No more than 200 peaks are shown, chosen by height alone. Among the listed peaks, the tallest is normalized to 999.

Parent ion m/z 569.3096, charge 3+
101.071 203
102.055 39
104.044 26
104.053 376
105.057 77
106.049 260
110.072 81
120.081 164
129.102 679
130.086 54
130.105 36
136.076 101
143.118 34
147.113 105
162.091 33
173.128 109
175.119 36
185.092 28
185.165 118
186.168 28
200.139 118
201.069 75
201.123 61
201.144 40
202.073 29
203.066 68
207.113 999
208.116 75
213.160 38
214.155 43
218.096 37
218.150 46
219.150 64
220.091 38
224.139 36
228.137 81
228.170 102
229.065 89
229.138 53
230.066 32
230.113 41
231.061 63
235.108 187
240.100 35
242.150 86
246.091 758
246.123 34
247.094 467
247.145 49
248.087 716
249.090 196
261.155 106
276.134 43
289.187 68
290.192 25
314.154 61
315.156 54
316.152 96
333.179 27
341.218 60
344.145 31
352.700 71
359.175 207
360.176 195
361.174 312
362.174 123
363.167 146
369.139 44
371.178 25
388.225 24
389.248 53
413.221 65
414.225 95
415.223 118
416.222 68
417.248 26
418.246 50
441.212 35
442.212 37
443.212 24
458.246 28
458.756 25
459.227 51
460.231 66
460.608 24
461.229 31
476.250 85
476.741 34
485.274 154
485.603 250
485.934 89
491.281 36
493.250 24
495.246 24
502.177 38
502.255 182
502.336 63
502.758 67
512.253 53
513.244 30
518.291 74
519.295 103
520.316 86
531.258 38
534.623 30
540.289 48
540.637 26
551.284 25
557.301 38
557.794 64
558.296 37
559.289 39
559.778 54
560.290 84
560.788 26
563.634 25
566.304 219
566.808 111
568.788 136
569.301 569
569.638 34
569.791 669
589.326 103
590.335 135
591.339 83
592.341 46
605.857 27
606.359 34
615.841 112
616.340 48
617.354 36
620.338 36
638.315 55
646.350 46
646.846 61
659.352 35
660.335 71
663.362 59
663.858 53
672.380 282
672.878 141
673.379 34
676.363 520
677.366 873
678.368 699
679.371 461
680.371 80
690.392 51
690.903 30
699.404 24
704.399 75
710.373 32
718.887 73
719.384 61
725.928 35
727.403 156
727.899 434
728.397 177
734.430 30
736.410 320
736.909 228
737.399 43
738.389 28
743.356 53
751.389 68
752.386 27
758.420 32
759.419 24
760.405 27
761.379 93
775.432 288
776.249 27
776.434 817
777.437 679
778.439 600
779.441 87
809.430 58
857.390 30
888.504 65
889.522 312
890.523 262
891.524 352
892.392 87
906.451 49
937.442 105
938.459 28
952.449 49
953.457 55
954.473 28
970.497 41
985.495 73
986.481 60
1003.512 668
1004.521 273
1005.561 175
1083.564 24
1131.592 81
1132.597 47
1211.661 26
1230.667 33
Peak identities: 101.07 -> Q immonium | 120.08 -> F immonium | 129.10 -> y1-H2O | 130.09 -> y1-NH3 | 130.11 -> y1-H2O iso1 | 147.11 -> y1 | 207.11 -> a2 | 208.12 -> a2 iso1 | 235.11 -> b2 | 261.16 -> y2 | 316.15 -> internal SDL | 341.22 -> internal QLV | 352.70 -> y6++ | 363.17 -> b3 | 389.25 -> y3 | 459.23 -> b4-NH3 | 476.25 -> b4 | 493.25 -> b9-NH3++ | 502.18 -> internal PSDSD | 502.26 -> y9++ | 502.34 -> y4 | 502.76 -> y9++ iso1 | 557.79 -> y10-NH3++ | 558.30 -> y10-NH3++ iso1 | 563.63 -> precursor-NH3+++ | 566.30 -> y10++ | 566.81 -> y10++ iso1 | 615.84 -> y11++ | 616.34 -> y11++ iso1 | 617.35 -> y5 | 672.38 -> y12++ | 672.88 -> y12++ iso1 | 673.38 -> y12++ iso2 | 704.40 -> y6 | 727.40 -> y13-H2O++ | 727.90 -> y13-NH3++ | 728.40 -> y13-NH3++ iso1 | 736.41 -> y13++ | 736.91 -> y13++ iso1 | 906.45 -> y8 | 985.50 -> b9-NH3 | 986.48 -> y9-NH3 | 1003.51 -> y9 | 1004.52 -> y9 iso1 | 1131.59 -> y10 | 1132.60 -> y10 iso1 | 1230.67 -> y11
Top hit: SFQLVKPSDSDLKNK (99%)
Modifications: none
Chemical formula: C75H124N20O25
Precursor mass error: +1.4 ppm
Share of listed intensity explained: 29%
Protein match: GreA/GreB family elongation factor (Celly_1162, F0RFP2)
Protein positions: 75-89
Species: Cellulophaga lytica
Measured neutral mass: 1704.907 Da
Stretches of unproven order: S1-F2, S8-D9

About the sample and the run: Species listed for the study: Cellulophaga lytica and Pseudosulfitobacter pseudonitzschiae. Sample details: material: cells from agar colonies; medium: RMAR agar (1.2% agar). Protein cleavage by trypsin. Instrument: Orbitrap Exploris 480 (fragmentation by HCD).